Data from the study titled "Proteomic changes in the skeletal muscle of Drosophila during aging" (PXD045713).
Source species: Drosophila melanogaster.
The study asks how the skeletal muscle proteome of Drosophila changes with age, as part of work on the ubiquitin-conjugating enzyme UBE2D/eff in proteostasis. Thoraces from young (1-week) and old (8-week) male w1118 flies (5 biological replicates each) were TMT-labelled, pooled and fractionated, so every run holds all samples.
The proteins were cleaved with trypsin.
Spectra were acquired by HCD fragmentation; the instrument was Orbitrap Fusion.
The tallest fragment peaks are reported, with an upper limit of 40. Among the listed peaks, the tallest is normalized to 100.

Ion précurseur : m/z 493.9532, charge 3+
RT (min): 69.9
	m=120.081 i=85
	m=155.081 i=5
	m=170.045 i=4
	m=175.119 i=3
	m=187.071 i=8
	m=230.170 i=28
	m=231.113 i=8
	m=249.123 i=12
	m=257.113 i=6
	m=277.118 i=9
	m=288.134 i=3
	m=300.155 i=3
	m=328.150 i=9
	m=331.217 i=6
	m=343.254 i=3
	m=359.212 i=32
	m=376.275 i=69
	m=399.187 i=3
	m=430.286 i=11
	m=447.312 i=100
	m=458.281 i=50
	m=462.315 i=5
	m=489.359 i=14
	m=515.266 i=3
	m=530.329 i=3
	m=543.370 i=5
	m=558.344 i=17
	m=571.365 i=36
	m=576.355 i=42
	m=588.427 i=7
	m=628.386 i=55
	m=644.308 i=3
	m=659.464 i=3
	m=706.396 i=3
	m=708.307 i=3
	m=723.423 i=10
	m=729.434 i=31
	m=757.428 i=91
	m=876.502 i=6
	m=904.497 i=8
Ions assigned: imm(F) 120.081, int(GE) 187.071, tag ion 230.170, int(EF-CO) 249.123, int(EF) 277.118, int(LGE) 300.155, a1+ 331.217, b1+ 359.212, y1+ 376.275, a2+ 430.286, y2+ 447.312, b2+ 458.281, a3+ 543.370, y3-H2O+ 558.344, b3+ 571.365, y3+ 576.355, b4+ 628.386, y4-NH3+ 706.396, y4+ 723.423, a5+ 729.434, b5+ 757.428, a6+ 876.502, b6+ 904.497
Proposed peptide: (+229.16)-EVLGEFEAK(+229.16) [0.99]
Elemental formula: C62[13C]8H112N12[15N]2O20; Backbone bonds with an ion: 8 of 8; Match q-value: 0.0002; Neutral mass: 1478.838 Da; Stretches of unproven order: none